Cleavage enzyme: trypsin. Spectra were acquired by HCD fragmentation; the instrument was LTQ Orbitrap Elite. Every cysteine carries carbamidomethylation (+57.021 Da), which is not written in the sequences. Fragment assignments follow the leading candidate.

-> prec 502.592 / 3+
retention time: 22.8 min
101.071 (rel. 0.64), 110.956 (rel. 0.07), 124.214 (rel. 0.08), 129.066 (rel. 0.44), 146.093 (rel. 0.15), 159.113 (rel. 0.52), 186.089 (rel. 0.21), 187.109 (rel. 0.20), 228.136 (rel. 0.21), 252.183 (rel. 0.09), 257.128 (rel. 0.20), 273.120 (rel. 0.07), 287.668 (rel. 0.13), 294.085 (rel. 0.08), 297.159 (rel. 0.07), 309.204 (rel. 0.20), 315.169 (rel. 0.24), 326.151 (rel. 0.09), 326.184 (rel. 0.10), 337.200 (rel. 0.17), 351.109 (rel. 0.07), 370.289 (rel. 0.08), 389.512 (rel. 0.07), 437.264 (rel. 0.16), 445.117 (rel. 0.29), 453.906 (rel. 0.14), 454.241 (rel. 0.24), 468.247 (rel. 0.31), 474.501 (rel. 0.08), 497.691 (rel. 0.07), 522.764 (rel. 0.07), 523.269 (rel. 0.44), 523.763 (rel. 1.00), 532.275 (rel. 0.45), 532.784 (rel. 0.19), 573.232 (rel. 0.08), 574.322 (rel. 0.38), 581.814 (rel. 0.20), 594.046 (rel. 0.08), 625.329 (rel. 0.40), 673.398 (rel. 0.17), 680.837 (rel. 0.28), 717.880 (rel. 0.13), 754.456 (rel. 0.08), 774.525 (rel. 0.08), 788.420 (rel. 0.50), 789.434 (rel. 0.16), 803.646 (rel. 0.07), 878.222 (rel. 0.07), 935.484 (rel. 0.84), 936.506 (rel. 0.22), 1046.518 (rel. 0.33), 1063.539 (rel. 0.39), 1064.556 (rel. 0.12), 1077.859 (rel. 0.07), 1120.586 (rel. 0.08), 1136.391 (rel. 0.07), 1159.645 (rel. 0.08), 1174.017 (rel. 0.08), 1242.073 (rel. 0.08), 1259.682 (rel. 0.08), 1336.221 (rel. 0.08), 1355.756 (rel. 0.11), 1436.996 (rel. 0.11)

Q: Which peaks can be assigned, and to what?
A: 523.763 (y9-NH3^2) | 935.484 (y8) | 101.071 (a2) | 159.113 (int(SV-CO)) | 788.420 (y7) | 532.275 (y9^2) | 129.066 (b2) | 523.269 (y9-H2O^2) | 625.329 (y11^2) | 1063.539 (y9) | 574.322 (y5) | 1046.518 (y9-NH3) | 468.247 (y8^2) | 680.837 (y12-NH3^2) | 315.169 (int(QSV)) | 186.089 (int(GQ)) | 228.136 (int(VQ)) | 309.204 (y3) | 257.128 (b3) | 187.109 (int(SV)) | 581.814 (y10^2) | 532.784 (y9^2+i) | 673.398 (y6) | 337.200 (y6^2) | 789.434 (y7+i) | 437.264 (y4) | 287.668 (y5^2) | 717.880 (y13^2) | 1064.556 (y9+i) | 252.183 (y2) | 326.151 (b4-H2O) | 273.120 (int(GQS)) | 297.159 (int(QSV-H2O))

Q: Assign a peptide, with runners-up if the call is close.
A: AGQSVQFDVHQGPK(+8.01) (prob. 99%)

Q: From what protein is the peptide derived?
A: Cold shock-like protein CspD (cspD, P0A970), residues 44 to 57.

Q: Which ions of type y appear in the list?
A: y2, y3, y4, y5, y6, y7, y8, y9, y10, y11 and y13.

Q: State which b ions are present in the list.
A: b2 and b3.

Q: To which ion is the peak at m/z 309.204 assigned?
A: Ion: y3. m/z: 309.204. Corresponds to the last 3 residues (GPK), charge 1+.